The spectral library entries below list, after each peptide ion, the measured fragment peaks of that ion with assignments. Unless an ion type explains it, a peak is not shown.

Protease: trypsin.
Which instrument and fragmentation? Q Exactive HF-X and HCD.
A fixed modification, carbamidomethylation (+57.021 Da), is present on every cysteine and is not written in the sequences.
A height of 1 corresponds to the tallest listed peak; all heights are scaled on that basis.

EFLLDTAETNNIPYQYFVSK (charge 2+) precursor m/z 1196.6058
> 1774.874=0.05 y_15
> 1673.822=0.04 y_14
> 1602.800=0.11 y_13
> 1473.749=0.13 y_12
> 1361.670=0.05 b_12
> 1344.647=0.04 b_12-NH3
> 1258.675=0.06 y_10
> 1248.591=0.04 b_11
> 1144.622=0.09 y_9
> 1031.533=1.00 y_8
> 798.391=0.10 int(PYQYFV)
> 772.401=0.08 b_7-H2O
> 771.415=0.07 y_6
> 754.387=0.05 y_6-NH3
> 719.366=0.04 b_6
> 701.360=0.07 b_6-H2O
> 643.354=0.16 y_5
> 552.253=0.06 int(PYQY)
> 485.283=0.04 b_4-H2O
> 480.288=0.14 y_4
> 390.208=0.23 b_3
> 389.187=0.09 int(PYQ)
> 372.196=0.11 b_3-H2O
> 342.209=0.10 int(LLD)
> 333.218=0.10 y_3
> 277.122=0.33 b_2
> 249.126=0.16 a_2
> 234.148=0.18 y_2
> 229.121=0.06 int(LD)
> 147.115=0.07 y_1
> 130.088=0.04 y_1-NH3
> 129.104=0.05 y_1-H2O
> 120.083=0.12 imm F
Assignment confidence: very strong, 99%

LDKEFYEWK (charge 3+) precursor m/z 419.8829
> 901.422=0.39 y_6
> 772.376=0.28 y_5
> 633.329=0.06 b_5
> 625.307=0.23 y_4
> 572.778=0.37 y_8^2+
> 563.769=0.14 y_8-H2O^2+
> 520.249=0.12 int(DKEF)
> 515.264=0.18 y_7^2+
> 506.750=0.07 y_7-NH3^2+
> 462.239=0.16 y_3
> 444.230=0.30 y_3-H2O
> 440.187=0.07 int(EFY)
> 373.177=0.16 int(DKE)
> 355.166=0.09 int(DKE-H2O)
> 333.196=0.65 y_2
> 316.170=0.09 y_2-NH3
> 293.118=0.08 int(YE)
> 244.133=0.19 int(DK)
> 229.122=0.08 b_2
> 201.126=0.33 a_2
> 159.094=0.38 imm W
> 147.115=0.42 y_1
> 136.078=0.60 imm Y
> 130.088=0.24 y_1-NH3
> 129.104=1.00 y_1-H2O
> 120.083=0.89 imm F
> 102.057=0.07 imm E
Assignment confidence: very strong, 99%

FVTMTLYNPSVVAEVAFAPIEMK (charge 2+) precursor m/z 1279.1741
> 1864.990=0.08 y_17
> 1701.911=0.16 y_16
> 1587.866=0.55 y_15
> 1490.810=0.04 y_14
> 1304.708=0.19 y_12
> 1205.638=0.19 y_11
> 1134.601=0.09 y_10
> 1005.555=0.11 y_9
> 970.482=0.08 b_8
> 952.472=0.06 b_8-H2O
> 906.486=0.29 y_8
> 856.440=0.07 b_7
> 838.427=0.10 b_7-H2O
> 835.448=0.21 y_7
> 693.373=0.12 b_6
> 688.378=0.46 y_6
> 675.362=0.21 b_6-H2O
> 665.378=0.04 a_6
> 617.341=1.00 y_5
> 583.317=0.07 int(PSVVAE)
> 580.287=0.12 b_5
> 562.271=0.15 b_5-H2O
> 479.238=0.05 b_4
> 471.232=0.05 int(PIEM)
> 461.223=0.05 b_4-H2O
> 447.232=0.07 int(TMTL)
> 407.201=0.10 y_3
> 389.188=0.08 y_3-H2O
> 383.234=0.05 int(PSVV)
> 348.196=0.23 b_3
> 340.191=0.12 int(PIE)
> 334.147=0.10 int(TMT)
> 330.185=0.15 b_3-H2O
> 316.136=0.14 int(TMT-H2O)
> 278.156=0.08 y_2
> 247.147=0.09 b_2
> 233.098=0.06 int(TM)
> 219.152=0.07 a_2
> 120.083=0.06 imm F
Assignment confidence: very strong, 99%

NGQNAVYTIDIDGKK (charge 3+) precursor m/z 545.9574
> 1052.575=0.36 y_9
> 889.512=0.27 y_8
> 788.461=0.24 y_7
> 761.412=0.16 y_14^2+
> 675.377=0.44 y_6
> 560.351=0.14 y_5
> 526.793=0.13 y_9^2+
> 485.214=0.12 b_5
> 447.262=0.13 y_4
> 332.233=0.15 y_3
> 172.074=0.13 b_2
> 147.115=0.62 y_1
> 136.078=0.54 imm Y
> 130.088=0.22 y_1-NH3
> 129.104=1.00 y_1-H2O
> 101.073=0.11 imm Q
Assignment confidence: very strong, 99%